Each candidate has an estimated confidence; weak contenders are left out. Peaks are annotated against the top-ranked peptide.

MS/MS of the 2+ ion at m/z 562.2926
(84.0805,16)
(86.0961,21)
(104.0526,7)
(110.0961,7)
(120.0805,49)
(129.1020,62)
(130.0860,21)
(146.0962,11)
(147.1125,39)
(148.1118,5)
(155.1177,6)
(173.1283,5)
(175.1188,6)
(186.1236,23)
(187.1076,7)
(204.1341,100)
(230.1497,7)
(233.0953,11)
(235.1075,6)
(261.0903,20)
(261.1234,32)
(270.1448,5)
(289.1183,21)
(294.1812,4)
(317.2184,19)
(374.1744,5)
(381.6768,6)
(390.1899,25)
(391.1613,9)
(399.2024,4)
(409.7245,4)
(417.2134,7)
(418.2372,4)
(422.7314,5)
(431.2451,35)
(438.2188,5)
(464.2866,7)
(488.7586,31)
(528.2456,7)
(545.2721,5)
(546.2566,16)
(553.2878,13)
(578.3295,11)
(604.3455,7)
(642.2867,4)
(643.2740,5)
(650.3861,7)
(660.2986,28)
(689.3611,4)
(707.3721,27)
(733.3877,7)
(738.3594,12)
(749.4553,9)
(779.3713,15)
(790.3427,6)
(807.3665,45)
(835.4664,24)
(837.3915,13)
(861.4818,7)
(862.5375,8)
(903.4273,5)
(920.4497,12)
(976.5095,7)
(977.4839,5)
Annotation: nothing assigned
Sequences that fit: none found
Observed mass: 1122.571 Da

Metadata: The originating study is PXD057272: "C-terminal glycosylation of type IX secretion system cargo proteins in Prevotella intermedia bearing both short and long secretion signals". The sample under study is from Prevotella intermedia ATCC 25611 = DSM 20706. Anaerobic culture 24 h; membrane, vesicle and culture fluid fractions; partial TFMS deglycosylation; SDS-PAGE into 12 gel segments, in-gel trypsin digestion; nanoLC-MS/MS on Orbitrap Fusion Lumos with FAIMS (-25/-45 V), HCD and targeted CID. Conditions of this sample: strain: ATCC 25611; medium: brain-heart infusion and tryptic soy broth with hemin, vitamin K and cysteine; time: 24 h growth. The protease here was trypsin. Acquisition was done on Orbitrap Fusion Lumos.